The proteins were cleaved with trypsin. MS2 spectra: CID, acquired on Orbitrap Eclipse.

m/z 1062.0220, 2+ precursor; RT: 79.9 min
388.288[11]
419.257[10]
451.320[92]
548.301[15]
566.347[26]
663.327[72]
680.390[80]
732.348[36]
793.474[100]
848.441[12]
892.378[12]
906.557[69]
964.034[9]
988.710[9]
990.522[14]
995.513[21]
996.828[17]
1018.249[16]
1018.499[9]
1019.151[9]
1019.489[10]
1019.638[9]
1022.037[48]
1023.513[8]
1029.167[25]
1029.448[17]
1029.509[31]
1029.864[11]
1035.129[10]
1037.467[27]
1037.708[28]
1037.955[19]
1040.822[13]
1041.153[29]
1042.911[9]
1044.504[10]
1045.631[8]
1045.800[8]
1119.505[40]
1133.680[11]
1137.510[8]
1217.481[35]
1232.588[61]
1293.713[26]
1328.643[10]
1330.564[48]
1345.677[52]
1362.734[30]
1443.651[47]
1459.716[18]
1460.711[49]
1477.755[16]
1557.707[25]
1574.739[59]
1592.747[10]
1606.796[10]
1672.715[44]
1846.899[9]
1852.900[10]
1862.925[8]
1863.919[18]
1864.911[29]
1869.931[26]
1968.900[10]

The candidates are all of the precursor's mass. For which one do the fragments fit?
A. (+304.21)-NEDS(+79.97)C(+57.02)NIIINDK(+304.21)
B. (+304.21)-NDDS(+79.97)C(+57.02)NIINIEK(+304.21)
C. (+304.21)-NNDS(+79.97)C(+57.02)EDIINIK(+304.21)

Answer: A
b and y ion matches: 17 for A, 3 for B and 4 for C.

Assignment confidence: near certain, 99%
Assignments:
ion	m/z
y1	451.32
y2	566.35
y3	680.39
y4	793.47
y5	906.56
y6	1019.64
y7	1133.68
y8	1293.71
y9	1460.71
b1	419.26
b2	548.30
b3	663.33
b7	1217.48
b8	1330.56
b9	1443.65
b10	1557.71
b11	1672.72
y9-H3PO4	1362.73
y10-H3PO4	1477.76
y11-H3PO4	1606.80
b4-H3PO4	732.35
b5-H3PO4	892.38
b7-H3PO4	1119.51
b8-H3PO4	1232.59
b9-H3PO4	1345.68
b10-H3PO4	1459.72
b11-H3PO4	1574.74